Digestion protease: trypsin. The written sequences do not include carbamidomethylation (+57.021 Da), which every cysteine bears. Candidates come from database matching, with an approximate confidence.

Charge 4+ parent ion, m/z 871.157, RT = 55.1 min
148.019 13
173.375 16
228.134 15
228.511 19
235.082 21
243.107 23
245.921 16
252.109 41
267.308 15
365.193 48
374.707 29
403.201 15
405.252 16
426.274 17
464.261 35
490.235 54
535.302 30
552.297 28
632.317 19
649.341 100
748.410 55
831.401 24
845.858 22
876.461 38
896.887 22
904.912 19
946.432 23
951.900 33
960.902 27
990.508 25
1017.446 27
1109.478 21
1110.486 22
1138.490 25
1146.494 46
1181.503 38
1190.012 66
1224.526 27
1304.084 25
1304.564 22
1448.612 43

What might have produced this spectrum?
NHLVANVQNLSGSNIETNQSHDYDNNISNGGR
Confidence: 0.99

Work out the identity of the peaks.
mz,ion
228.134,int VQ
235.082,b2-NH3
243.107,int QN
252.109,b2
365.193,b3
374.707,b7++
403.201,y4
464.261,b4
490.235,y5
535.302,b5
552.297,b10++
632.317,b6-NH3
649.341,b6
748.410,b7
831.401,y8
845.858,y15++
876.461,b8
946.432,y9
951.900,y17-H2O++
960.902,y17++
990.508,b9
1017.446,y18++
1146.494,y21++
1181.503,y22-NH3++
1190.012,y22++
1224.526,y11
1448.612,y13

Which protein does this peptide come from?
Homeobox domain-containing protein (AXX17_At4g04040, A0A178UUZ6), residues 385 to 416 (other genes whose proteins hold it: 5).